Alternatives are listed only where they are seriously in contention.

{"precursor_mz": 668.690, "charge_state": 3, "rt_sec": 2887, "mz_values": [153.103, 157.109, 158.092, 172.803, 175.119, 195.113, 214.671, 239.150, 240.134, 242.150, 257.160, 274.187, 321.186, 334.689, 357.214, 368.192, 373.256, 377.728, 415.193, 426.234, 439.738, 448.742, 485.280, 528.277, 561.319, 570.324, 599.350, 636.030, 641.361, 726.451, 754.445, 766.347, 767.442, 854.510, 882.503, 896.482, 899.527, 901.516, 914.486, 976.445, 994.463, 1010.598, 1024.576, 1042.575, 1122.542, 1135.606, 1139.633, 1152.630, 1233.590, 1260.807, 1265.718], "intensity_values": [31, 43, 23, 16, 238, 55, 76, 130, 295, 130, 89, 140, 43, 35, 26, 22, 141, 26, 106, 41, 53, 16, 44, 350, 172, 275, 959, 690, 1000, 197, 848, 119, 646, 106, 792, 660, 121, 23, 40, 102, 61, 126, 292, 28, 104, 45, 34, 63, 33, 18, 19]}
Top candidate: REEIIIQKEVS(ph)PEVVR
Posterior probability: 0.99
Competing matches: none in contention
Formula: C84H147N24O30P; Theoretical neutral mass: 2003.0453 Da; Explained intensity: 88%; Backbone bonds with an ion: 12 of 15; Protein: Zinc finger CCCH domain-containing protein 13 (Zc3h13, E9Q784); Protein positions: 188-203; Organism: Mus musculus; Observed mass: 2003.048 Da; Residues whose order the peaks leave open: R1-E3, P12-E13
Interpreted peaks:
| m/z | ion |
|---|---|
| 641.361 | b5 |
| 599.350 | y5 |
| 754.445 | b6 |
| 882.503 | b7 |
| 636.030 | precursor-H3PO4(3+) |
| 896.482 | y8-H3PO4 |
| 767.442 | y7-H3PO4 |
| 528.277 | b4 |
| 1024.576 | y9-H3PO4 |
| 570.324 | b9(2+) |
| 175.119 | y1 |
| 726.451 | a6 |
| 561.319 | b9-H2O(2+) |
| 373.256 | y3 |
| 274.187 | y2 |
| 242.150 | internal IQ |
| 1010.598 | b8 |
| 766.347 | y6 |
| 415.193 | b3 |
| 854.510 | a7 |
| 976.445 | y8-H2O |
| 257.160 | y2-NH3 |
| 1152.630 | y10-H3PO4 |
| 994.463 | y8 |
| 321.186 | b5(2+) |
| 157.109 | y1-H2O |
| 334.689 | y6-H3PO4(2+) |
| 1139.633 | b9 |
| 1233.590 | y10-NH3 |
| 357.214 | internal KEV |
| 377.728 | b6(2+) |
| 158.092 | y1-NH3 |
| 1265.718 | y11-H3PO4 |
| 448.742 | y8-H3PO4(2+) |

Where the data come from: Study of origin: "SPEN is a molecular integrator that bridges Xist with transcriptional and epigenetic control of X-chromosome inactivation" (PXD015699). Sample source (organism): Mus musculus. Sample conditions: material: nuclear extract; extract: GFP-trap immunoprecipitate. Cleavage enzyme: trypsin. Instrument: Q Exactive HF-X; fragmentation: HCD.